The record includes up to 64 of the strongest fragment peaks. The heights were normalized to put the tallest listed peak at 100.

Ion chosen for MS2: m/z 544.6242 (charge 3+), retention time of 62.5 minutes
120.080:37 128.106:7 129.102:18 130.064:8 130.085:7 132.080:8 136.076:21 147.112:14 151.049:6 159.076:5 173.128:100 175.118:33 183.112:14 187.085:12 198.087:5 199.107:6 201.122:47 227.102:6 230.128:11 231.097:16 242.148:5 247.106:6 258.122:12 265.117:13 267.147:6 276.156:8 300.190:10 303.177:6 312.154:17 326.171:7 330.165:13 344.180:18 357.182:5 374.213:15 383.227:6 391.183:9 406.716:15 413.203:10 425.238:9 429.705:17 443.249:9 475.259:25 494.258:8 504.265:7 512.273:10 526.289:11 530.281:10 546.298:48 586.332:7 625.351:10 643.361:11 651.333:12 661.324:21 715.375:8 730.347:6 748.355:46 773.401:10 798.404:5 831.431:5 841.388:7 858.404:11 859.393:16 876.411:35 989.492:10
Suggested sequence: TVVTELIQSDATAQR - almost certain
Modified residues: none
Molecular formula: C68H118N20O26
Theoretical neutral mass: 1630.8526 Da
From protein: Lipid-A-disaccharide synthase (lpxB, A0A0K2GG48)
Protein positions: 314-328
Residues the ladder does not order: T1-V2, T4-E5
Peak annotations:
* 173.128 = a(2)
* 175.118 = y(1)
* 183.112 = b(2)-H2O
* 201.122 = b(2)
* 231.097 = internal-TE
* 242.148 = internal-IQ
* 300.190 = b(3)
* 303.177 = y(2)
* 312.154 = internal-VTE-H2O
* 326.171 = internal-TEL-H2O
* 330.165 = internal-VTE
* 344.180 = internal-TEL
* 357.182 = y(3)-NH3
* 374.213 = y(3)
* 383.227 = b(4)-H2O
* 429.705 = y(8)-H2O++
* 443.249 = internal-VTEL
* 475.259 = y(4)
* 512.273 = b(5)-H2O
* 530.281 = b(5)
* 546.298 = y(5)
* 625.351 = b(6)-H2O
* 643.361 = b(6)
* 661.324 = y(6)
* 730.347 = y(7)-H2O
* 748.355 = y(7)
* 858.404 = y(8)-H2O
* 859.393 = y(8)-NH3
* 876.411 = y(8)
* 989.492 = y(9)

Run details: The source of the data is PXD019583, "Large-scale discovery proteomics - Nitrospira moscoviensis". The sample derives from Nitrospira moscoviensis. Sample conditions: run type: fraction series; strain: M-1; genome: NZ_CP011801.1; material: cells; medium: NOB mineral salts medium with nitrite; setting: membrane bioreactor, steady state; extract: soluble protein fraction, high pH reversed-phase fractionated; fraction: high pH fraction 3. Proteins were digested with trypsin. Instrument of acquisition: Q Exactive.